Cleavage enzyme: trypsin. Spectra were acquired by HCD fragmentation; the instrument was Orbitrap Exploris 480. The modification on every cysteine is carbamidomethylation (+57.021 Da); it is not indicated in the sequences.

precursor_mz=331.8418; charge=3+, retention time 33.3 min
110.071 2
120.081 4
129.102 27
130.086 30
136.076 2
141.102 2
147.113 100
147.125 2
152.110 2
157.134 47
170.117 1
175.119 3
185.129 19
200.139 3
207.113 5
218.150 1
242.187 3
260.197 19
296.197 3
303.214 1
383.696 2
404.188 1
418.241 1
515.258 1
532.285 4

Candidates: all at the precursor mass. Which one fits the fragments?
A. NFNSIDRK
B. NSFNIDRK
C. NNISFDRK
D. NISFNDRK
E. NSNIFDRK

Answer: D, NISFNDRK. Match counts for b and y ions: 4 for A, 4 for B, 4 for C, 6 for D and 4 for E.

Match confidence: almost certain
Matched peaks:
- y1, 147.113
- y1-NH3, 130.086
- y1-H2O, 129.102
- immonium F, 120.081
- y4, 532.285
- a2, 200.139
- y6(2+), 383.696
- y2(2+), 152.110
- y4-NH3, 515.258
- y2, 303.214
- y3, 418.241